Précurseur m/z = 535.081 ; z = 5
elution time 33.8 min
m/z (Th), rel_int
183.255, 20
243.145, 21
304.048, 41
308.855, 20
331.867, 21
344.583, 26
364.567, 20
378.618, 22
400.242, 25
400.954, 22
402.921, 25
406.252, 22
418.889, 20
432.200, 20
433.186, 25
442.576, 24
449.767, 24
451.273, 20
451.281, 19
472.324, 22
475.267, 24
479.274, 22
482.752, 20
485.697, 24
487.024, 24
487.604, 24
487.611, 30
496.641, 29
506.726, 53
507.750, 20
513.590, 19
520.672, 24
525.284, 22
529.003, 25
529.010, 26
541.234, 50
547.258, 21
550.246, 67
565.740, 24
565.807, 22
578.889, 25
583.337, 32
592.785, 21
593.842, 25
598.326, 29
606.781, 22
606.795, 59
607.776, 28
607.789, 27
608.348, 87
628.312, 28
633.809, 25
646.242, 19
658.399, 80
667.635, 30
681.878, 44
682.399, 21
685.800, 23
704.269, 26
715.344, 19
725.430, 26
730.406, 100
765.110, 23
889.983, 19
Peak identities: 730.406 is y12^2, 608.348 is y10^2, 658.399 is y5, 550.246 is b10^2, 541.234 is b10-18^2, 681.878 is y11^2, 472.324 is y4, 606.781 is b11^2, 646.242 is b5
Best match: SHYEEGPGKNLPFSVENKWRLLA
Est. probability: 90%
Elemental formula: C122H183N33O35
Monoisotopic mass: 2670.3554 Da
Backbone bonds with an ion: 7 of 22
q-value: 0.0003
Source protein: Cytochrome c oxidase subunit 7C, mitochondrial (Cox7c, P17665)
Measured neutral mass: 2670.369 Da
Order taken from the database: S1-E5, G6-N10, S14-K18, R20-A23

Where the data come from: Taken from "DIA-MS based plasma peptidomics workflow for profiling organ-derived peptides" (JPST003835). The material is from Mus musculus. Conditions of this sample: material: hippocampus; extract: endogenous peptide extract. No enzymatic digestion preceded the measurement of these peptides. Instrument for these spectra: timsTOF HT.